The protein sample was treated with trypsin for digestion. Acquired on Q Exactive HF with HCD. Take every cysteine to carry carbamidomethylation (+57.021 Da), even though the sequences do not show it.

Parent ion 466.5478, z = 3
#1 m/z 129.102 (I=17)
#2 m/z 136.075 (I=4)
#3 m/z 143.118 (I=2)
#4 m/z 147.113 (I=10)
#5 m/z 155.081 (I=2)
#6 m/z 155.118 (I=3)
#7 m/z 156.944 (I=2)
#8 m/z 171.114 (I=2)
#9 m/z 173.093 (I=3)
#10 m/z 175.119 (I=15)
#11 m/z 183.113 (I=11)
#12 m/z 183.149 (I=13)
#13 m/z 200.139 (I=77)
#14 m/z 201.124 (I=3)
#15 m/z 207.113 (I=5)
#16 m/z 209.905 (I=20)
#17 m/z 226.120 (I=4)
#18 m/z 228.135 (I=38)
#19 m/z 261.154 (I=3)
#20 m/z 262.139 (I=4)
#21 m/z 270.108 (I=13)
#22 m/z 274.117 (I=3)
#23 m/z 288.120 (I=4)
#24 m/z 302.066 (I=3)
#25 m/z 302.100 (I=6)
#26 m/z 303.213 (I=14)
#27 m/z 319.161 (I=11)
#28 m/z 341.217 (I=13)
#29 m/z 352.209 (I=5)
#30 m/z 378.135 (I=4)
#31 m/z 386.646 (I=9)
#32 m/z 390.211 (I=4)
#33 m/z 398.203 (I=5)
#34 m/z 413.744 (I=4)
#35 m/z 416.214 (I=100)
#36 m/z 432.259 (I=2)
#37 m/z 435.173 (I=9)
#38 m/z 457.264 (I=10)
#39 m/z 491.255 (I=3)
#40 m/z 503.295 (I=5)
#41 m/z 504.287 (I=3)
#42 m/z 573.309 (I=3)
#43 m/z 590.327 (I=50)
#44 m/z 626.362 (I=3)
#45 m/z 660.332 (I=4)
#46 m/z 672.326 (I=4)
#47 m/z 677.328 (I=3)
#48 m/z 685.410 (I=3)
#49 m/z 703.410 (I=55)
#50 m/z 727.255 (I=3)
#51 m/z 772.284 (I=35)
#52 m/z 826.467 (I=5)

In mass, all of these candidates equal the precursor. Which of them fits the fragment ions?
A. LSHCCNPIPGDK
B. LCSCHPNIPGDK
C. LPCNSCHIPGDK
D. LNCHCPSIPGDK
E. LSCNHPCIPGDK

Choice A, LSHCCNPIPGDK.

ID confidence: confident
Explained peaks: y4 (416.21) | b6 (772.28) | y1-H2O (129.10) | internal-PGD (270.11) | y3 (319.16) | b2-H2O (183.11) | y1 (147.11) | b6++ (386.65) | b7++ (435.17) | y4-H2O (398.20) | y2 (262.14) | b6-NH3++ (378.14) | b2 (201.12)